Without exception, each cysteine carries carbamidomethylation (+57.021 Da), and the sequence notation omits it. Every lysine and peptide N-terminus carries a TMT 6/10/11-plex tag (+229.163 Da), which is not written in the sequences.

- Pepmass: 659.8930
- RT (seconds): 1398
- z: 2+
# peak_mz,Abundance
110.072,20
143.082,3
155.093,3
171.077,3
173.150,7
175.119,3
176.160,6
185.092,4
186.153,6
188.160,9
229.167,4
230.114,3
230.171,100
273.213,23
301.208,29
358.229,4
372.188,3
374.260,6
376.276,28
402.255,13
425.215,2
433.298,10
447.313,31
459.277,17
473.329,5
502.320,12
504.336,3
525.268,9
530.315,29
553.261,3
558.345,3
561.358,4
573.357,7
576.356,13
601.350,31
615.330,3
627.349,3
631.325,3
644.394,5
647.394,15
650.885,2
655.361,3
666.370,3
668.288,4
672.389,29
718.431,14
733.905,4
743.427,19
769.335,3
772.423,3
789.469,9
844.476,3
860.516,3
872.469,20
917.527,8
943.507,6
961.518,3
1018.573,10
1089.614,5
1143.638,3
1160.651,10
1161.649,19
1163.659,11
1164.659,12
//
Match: ATGAAAAEAK (99%)
Mods: only the fixed ones
Elemental formula: C51[13C]8H101N13[15N]2O18
Theoretical neutral mass: 1317.7658 Da
Matched intensity: 71%
Backbone bonds with an ion: 9 of 9
Observed mass: 1317.771 Da
Order not shown by the fragments: none
Peaks accounted for: int(AA) = 143.082, int(TGA) = 230.114, whole tag = 230.171, a1 = 273.213, b1 = 301.208, a2 = 374.260, y1 = 376.276, b2 = 402.255, y2 = 447.313, b3 = 459.277, a4 = 502.320, b4 = 530.315, y3-H2O = 558.345, a5 = 573.357, y3 = 576.356, b5 = 601.350, a6 = 644.394, y4 = 647.394, precursor-H2O++ = 650.885, b6 = 672.389, y5 = 718.431, b7 = 743.427, y6 = 789.469, a8 = 844.476, b8 = 872.469, y8 = 917.527, b9 = 943.507, y9 = 1018.573

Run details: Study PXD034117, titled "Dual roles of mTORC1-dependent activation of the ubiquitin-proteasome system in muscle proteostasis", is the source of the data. The sample was taken from Mus musculus. Conditions of this sample: material: skeletal muscle. The proteins were cleaved with trypsin. Spectrometer: Q Exactive HF.